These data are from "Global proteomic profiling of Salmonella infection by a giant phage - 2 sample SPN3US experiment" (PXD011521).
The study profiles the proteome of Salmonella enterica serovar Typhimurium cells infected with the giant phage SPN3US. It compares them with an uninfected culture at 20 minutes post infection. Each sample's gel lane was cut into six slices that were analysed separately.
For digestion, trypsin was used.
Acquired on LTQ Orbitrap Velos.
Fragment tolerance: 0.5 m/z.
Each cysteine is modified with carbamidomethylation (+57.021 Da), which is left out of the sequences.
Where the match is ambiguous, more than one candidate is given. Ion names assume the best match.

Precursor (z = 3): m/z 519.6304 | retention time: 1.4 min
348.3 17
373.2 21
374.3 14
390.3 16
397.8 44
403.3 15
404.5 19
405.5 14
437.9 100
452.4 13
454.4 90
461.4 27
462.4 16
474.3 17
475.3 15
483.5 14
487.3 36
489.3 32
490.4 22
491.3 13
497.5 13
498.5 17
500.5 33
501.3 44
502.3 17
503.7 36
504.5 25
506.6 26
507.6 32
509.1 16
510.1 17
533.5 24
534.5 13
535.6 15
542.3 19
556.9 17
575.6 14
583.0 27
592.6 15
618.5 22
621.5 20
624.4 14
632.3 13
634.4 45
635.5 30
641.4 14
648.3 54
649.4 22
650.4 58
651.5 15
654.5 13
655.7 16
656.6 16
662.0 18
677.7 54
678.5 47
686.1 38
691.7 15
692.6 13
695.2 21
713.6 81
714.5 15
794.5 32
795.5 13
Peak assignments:
373.2	y3 +PTR
487.3	y4 +N
650.4	y5 +Y
624.4	b7
348.3	b8++ +A
794.5	b9 +V
397.8	b9++
454.4	b10++ +L
641.4	b13++ +YNP
795.5	b9 isotope
Peptide matches:
- IAAPASLAVLYNPTR - 0.99
Modifications: none | Matched intensity: 20% | Residues whose order the peaks leave open: I1-L7, T14-R15